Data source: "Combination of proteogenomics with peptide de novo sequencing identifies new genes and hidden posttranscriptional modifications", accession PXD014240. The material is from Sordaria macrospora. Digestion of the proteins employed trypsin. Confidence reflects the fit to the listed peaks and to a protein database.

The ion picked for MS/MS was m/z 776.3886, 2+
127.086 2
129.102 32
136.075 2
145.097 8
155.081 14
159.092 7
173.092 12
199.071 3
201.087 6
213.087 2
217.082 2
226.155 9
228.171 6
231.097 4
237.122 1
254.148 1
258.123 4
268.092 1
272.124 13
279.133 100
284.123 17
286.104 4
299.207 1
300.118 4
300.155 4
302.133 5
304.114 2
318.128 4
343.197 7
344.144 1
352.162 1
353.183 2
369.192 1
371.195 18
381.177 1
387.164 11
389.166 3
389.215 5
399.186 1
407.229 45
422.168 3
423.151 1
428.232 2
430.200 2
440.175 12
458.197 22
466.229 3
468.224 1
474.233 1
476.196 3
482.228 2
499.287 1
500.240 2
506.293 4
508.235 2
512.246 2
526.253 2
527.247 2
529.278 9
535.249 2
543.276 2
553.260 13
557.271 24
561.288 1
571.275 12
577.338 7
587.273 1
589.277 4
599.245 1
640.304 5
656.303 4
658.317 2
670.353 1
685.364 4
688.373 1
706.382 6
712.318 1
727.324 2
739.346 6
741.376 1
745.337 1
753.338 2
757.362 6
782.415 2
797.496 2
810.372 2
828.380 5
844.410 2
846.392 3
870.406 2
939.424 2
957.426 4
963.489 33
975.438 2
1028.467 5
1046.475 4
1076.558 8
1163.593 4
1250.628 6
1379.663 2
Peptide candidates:
1. ATESSIWAEAVKPY (0.99)
Modified residues: none
Theoretical neutral mass: 1550.7617 Da
Precursor mass error: +0.6 ppm
Share of listed intensity explained: 69%
Bonds covered: 11 of 13
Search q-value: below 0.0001
Species: Sordaria macrospora
Termini: one end was not made by the enzyme
Order not shown by the fragments: A1-T2, P13-Y14
Fragment ions:
y2	279.133
y3	407.229
y4	506.293
y5	577.338
y6	706.382
y7^2+	389.215
y8	963.489
y9	1076.558
y10	1163.593
y11	1250.628
y12	1379.663
b2	173.092
b3	302.133
b4	389.166
b5	476.196
b6	589.277
b8	846.392
b9	975.438
b10	1046.475
y6-18	688.373
b2-18	155.081
b3-18	284.123
b5-18	458.197
b6-18	571.275
b7-18	757.362
b8-18	828.380
b9-18	957.426
b10-18	1028.467
a2	145.097
a6	561.288
int ES-18	199.071
int AE	201.087
int TE-18	213.087
int ES	217.082
int KP	226.155
int VK	228.171
int TE	231.097
int WA	258.123
int AEA	272.124
int ESS-18	286.104
int AVK	299.207
int TES-18	300.118
int EAV	300.155
int ESS	304.114
int TES	318.128
int WAE	387.164
int SSIW	474.233
Y immonium	136.075
W immonium	159.092